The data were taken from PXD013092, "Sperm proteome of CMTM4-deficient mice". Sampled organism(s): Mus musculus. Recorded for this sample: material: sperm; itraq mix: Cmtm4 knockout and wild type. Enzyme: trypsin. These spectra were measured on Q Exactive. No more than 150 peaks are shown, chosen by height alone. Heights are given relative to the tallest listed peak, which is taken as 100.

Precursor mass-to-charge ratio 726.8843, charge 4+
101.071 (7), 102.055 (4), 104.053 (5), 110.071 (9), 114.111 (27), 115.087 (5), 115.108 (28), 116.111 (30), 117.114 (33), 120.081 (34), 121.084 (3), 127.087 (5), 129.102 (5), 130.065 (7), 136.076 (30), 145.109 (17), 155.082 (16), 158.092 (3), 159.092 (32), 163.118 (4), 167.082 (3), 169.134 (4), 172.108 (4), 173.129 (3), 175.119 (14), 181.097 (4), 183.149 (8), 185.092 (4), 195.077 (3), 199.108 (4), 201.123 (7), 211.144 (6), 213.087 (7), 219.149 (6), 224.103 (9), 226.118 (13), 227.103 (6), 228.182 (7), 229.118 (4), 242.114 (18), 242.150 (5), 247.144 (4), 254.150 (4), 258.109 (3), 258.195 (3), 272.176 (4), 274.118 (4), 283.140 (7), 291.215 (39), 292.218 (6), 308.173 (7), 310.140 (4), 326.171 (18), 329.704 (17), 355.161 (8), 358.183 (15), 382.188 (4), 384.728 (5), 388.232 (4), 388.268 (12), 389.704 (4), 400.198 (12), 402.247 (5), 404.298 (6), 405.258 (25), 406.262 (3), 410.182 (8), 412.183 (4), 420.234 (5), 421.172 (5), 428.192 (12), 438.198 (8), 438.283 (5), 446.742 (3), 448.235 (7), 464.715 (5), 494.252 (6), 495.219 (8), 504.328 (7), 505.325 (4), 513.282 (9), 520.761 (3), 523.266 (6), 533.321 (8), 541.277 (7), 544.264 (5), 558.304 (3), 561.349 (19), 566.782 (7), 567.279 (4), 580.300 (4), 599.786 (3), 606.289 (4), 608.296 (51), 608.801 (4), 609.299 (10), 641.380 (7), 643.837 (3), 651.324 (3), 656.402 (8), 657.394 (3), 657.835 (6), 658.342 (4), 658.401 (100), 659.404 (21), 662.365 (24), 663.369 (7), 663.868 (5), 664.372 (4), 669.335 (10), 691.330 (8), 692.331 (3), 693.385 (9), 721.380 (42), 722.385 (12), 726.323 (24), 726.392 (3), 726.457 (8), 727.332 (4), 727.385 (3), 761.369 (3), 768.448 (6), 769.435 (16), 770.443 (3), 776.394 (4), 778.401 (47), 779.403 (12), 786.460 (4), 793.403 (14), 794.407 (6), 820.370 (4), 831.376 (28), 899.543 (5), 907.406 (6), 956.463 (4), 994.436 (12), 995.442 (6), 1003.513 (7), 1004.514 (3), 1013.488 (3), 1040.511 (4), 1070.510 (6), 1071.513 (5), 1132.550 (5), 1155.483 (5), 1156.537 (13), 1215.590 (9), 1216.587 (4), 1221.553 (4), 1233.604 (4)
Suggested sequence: (+144.10)-YWNIGPQETVFVPGSWLQPGVNK(+144.10), 99%
Modified residues: an iTRAQ 4-plex tag on the N-terminus and an iTRAQ 4-plex tag on K23
Explained intensity: 61%
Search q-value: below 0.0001
From protein: Beta-galactosidase (Gm1110, Q0Q237)
Residues: 593-615
Measured neutral mass: 2903.508 Da
Residues the ladder does not order: P6-Q7, V10-W16
Ion assignments: 291.215 is y1 | 405.258 is y2 | 504.328 is y3 | 561.349 is y4 | 658.401 is y5 | 329.704 is y5(2+) | 786.460 is y6 | 899.543 is y7 | 308.173 is b1 | 494.252 is b2 | 608.296 is b3 | 721.380 is b4 | 778.401 is b5 | 1003.513 is b7 | 1132.550 is b8 | 1233.604 is b9 | 388.232 is y2-NH3 | 641.380 is y5-NH3 | 769.435 is y6-NH3 | 761.369 is b5-NH3 | 1215.590 is b9-H2O | 580.300 is a3 | 693.385 is a4 | 127.087 is internal GP-CO | 155.082 is internal GP | 173.129 is internal TV-CO | 201.123 is internal TV | 219.149 is internal VF-CO | 224.103 is internal PGS-H2O | 226.118 is internal PQ | 242.114 is internal PGS | 242.150 is internal LQ | 247.144 is internal VF | 254.150 is internal VPG | 258.109 is internal QE | 274.118 is internal SW | 283.140 is internal GPQ | 355.161 is internal PQE | 412.183 is internal GPQE | 428.192 is internal PGSW | 541.277 is internal PGSWL | 669.335 is internal PGSWLQ | 101.071 is immonium Q | 102.055 is immonium E | 120.081 is immonium F | 136.076 is immonium Y | 159.092 is immonium W | 145.109 is whole tag | 114.111 is tag reporter | 115.108 is tag reporter | 116.111 is tag reporter | 117.114 is tag reporter | 121.084 is immonium F isotope | 292.218 is y1 isotope | 406.262 is y2 isotope | 609.299 is b3 isotope | 659.404 is y5 isotope | 722.385 is b4 isotope | 770.443 is y6-NH3 isotope | 779.403 is b5 isotope | 1004.514 is b7 isotope | 1216.587 is b9-H2O isotope